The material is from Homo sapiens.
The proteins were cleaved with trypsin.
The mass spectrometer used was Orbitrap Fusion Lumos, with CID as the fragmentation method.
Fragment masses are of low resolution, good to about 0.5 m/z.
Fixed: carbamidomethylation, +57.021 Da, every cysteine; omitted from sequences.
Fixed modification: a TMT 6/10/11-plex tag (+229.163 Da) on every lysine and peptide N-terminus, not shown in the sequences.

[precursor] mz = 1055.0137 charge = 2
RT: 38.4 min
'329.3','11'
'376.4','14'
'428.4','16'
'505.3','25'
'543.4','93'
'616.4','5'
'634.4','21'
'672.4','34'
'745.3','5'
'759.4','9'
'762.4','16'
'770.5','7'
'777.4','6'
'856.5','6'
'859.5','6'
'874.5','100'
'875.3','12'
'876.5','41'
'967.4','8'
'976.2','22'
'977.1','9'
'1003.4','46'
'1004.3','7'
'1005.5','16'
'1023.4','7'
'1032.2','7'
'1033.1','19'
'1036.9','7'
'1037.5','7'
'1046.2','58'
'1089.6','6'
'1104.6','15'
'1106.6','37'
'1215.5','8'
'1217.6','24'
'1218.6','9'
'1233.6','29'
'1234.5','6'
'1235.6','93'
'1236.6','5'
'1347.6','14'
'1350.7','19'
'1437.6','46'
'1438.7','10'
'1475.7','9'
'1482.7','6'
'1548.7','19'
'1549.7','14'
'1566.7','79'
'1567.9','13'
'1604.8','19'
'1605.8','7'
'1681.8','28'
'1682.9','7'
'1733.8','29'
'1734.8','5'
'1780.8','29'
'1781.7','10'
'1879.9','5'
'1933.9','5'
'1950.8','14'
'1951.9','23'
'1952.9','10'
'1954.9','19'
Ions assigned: 376.4 -> y1, 505.3 -> y2, 634.4 -> y3, 762.4 -> y4, 876.5 -> y5, 1005.5 -> y6, 1106.6 -> y7, 1235.6 -> y8, 1350.7 -> y9, 1437.6 -> y10, 1566.7 -> y11, 1681.8 -> y12, 1780.8 -> y13, 329.3 -> b1, 428.4 -> b2, 543.4 -> b3, 672.4 -> b4, 759.4 -> b5, 874.5 -> b6, 1003.4 -> b7, 1104.6 -> b8, 1233.6 -> b9, 1347.6 -> b10, 1475.7 -> b11, 1604.8 -> b12, 1733.8 -> b13, 616.4 -> y3-18, 745.3 -> y4-17, 859.5 -> y5-17, 1089.6 -> y7-17, 1217.6 -> y8-18, 1548.7 -> y11-18, 856.5 -> b6-18, 1215.5 -> b9-18, 1046.2 -> precursor-18(2+), 875.3 -> b6+i, 1004.3 -> b7+i, 1234.5 -> b9+i, 1236.6 -> y8+i, 1438.7 -> y10+i, 1567.9 -> y11+i, 1605.8 -> b12+i, 1682.9 -> y12+i, 1734.8 -> b13+i, 1781.7 -> y13+i
Putative peptide: VVDESDETENQEEK (almost certain)
Mods: only the fixed ones
Formula: C81[13C]8H143N19[15N]2O37
Mass error: -1.6 ppm
Share of listed intensity explained: 84%
Bonds covered: 13 of 13
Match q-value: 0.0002
Source protein: WD repeat and HMG-box DNA-binding protein 1 (WDHD1, O75717)
Order taken from the database: none